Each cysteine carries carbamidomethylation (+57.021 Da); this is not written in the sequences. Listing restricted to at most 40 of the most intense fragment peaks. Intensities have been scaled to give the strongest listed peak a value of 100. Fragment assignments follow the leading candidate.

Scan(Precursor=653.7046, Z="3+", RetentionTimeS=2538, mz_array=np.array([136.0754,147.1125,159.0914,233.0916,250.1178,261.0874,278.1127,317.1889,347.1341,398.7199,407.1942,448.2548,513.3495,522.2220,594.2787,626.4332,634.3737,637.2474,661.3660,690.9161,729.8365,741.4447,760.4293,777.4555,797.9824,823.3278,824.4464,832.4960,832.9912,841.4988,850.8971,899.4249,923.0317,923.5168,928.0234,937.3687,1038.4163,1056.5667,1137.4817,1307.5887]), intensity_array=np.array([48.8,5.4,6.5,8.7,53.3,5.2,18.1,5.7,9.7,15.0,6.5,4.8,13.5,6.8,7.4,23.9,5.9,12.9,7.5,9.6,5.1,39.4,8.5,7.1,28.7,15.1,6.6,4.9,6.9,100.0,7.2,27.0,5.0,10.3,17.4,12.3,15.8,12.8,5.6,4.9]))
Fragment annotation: 147.1125 (y1 +K) | 513.3495 (y4 +PRI) | 626.4332 (y5 +I) | 634.3737 (y10++) | 690.9161 (y11++ +I) | 741.4447 (y12++ +T) | 797.9824 (y13++ +I) | 841.4988 (y14++ +S) | 923.0317 (y15++ +Y) | 278.1127 (b2 +NY) | 832.4960 (y14-H2O++) | 832.9912 (y14-NH3++) | 261.0874 (b2-NH3) | 347.1341 (b3-H2O) | 250.1178 (a2) | 136.0754 (imm(Y))
Likeliest peptide: NYSITIRQEIDIPRIK [high]
Elemental formula: C87H147N25O26; Calculated monoisotopic mass: 1958.0949 Da; Precursor error: -1.5 ppm; Matched intensity: 61%; Protein match: Signal-transducing adaptor protein 1 (STAP1, Q9ULZ2); Location: 210-225; Organism: Homo sapiens; Order not fixed by the main ion series: R7-D11, P13-I15

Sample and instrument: This one is from Homo sapiens. The enzyme used for digestion was trypsin. The method of fragmentation was HCD.